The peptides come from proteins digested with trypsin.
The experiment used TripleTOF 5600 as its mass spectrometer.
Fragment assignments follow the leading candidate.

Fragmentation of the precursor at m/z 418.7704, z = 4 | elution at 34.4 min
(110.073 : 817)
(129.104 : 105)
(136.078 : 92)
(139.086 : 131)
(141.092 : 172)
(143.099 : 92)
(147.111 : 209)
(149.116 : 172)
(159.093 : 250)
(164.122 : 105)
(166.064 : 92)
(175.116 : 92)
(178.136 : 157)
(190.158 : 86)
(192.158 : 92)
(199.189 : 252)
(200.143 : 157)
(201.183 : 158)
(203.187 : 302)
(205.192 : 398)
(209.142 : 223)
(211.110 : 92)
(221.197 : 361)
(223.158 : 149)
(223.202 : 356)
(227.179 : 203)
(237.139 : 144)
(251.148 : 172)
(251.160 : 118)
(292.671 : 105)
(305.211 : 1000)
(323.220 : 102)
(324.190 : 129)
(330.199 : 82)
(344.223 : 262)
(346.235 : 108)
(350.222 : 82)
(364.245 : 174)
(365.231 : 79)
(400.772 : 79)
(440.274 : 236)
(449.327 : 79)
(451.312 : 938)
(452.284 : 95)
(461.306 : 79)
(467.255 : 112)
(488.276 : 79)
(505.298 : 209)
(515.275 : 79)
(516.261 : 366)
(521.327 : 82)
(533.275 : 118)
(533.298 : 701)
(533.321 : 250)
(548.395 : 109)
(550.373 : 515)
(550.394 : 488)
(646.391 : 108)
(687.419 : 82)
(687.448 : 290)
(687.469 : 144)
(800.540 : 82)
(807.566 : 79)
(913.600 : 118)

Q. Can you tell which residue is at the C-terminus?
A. K, lysine.

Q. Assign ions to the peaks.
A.
mz,ion
451.312,y1
550.394,y2
687.448,y3
344.223,y3²⁺
800.540,y4
400.772,y4²⁺
913.600,y5
305.211,y5³⁺
533.298,b2
646.391,b3
505.298,a2
350.222,internal LHV
110.073,imm. H

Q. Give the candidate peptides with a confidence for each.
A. (itraq8)-NNILLLHVK(itraq8), very strong

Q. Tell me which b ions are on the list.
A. b2 and b3.

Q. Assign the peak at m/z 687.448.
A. The m/z 687.448 peak is y3, meaning the last 3 residues (HVK), charge 1+.